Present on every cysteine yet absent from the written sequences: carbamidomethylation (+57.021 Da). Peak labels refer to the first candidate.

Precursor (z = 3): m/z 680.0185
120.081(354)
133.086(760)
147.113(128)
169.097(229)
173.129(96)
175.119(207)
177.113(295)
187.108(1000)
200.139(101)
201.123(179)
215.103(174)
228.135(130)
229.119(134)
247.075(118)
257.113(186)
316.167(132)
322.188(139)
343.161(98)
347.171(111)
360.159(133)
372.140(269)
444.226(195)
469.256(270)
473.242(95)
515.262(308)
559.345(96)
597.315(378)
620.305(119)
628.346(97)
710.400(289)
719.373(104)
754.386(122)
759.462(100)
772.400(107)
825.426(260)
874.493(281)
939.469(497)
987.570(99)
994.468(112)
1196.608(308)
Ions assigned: 175.119 y(1), 322.188 y(2), 469.256 y(3), 597.315 y(4), 710.400 y(5), 825.426 y(6), 939.469 y(7), 1196.608 y(10), 215.103 b(2), 187.108 a(2), 169.097 int PA, 173.129 int SL-CO, 200.139 int LN-CO, 201.123 int SL, 228.135 int LN, 229.119 int DL, 316.167 int PAF, 343.161 int LND, 347.171 int AFQ, 444.226 int PAFQ, 515.262 int PAFQA, 628.346 int PAFQAL, 120.081 immonium F
Sequences that fit:
- DVPAFQALGSLNDLQFFR | near certain
Mods: none
Molecular formula: C94H140N24O27
Error: +0.8 ppm
Explained intensity: 65%
Backbone bonds with an ion: 9 of 17
From protein: Zinc-alpha-2-glycoprotein (AZGP1, P25311)
Neutral mass: 2037.034 Da
Residues the ladder does not order: D1-V2, P3-L8, G9-L11

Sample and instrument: Organism: Homo sapiens. Sample conditions: material: saliva; clinical group: healthy; fraction: 1. Fragmentation mode: HCD.